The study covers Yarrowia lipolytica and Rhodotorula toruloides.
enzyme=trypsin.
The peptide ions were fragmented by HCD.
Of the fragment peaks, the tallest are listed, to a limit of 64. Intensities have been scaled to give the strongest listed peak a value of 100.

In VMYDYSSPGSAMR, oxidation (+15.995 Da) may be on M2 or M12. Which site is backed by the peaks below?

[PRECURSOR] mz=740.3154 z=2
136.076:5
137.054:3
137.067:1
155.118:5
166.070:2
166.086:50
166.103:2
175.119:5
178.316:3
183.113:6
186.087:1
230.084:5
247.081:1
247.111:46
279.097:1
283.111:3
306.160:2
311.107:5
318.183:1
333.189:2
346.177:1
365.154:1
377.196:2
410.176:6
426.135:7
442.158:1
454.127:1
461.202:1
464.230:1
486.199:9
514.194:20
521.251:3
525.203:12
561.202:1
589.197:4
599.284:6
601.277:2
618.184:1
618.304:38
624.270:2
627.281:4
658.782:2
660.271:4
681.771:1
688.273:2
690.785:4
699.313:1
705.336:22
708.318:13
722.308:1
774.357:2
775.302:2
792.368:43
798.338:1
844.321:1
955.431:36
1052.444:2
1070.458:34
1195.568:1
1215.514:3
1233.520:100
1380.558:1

Site: M2. Peptide: VM(+15.99)YDYSSPGSAMR. b2 at 247.111, y8 at 792.368 and y11 at 1233.520 will fit M2 but will not fit M12.

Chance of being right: 99%
Fragment assignments:
1233.520 → y11
247.111 → b2
792.368 → y8
618.304 → y6
955.431 → y9
1070.458 → y10
705.336 → y7
708.318 → p-CH4SO++
525.203 → b4
426.135 → int(M(+15.99)YD)
183.113 → b2-CH4SO
410.176 → b3
311.107 → int(M(+15.99)Y)
136.076 → imm Y
175.119 → y1
660.271 → a5
589.197 → int(M(+15.99)YDY)
690.785 → y12++
283.111 → int(M(+15.99)Y-CO)
1215.514 → y11-H2O
521.251 → y5
658.782 → y12-CH4SO++
688.273 → b5
601.277 → y6-NH3
306.160 → y2
377.196 → y3
624.270 → b5-CH4SO
774.357 → y8-H2O
1052.444 → y10-H2O
775.302 → b6
461.202 → b4-CH4SO
279.097 → int(YD)
346.177 → b3-CH4SO
1380.558 → y12
464.230 → y4
844.321 → b7-H2O
681.771 → y12-H2O++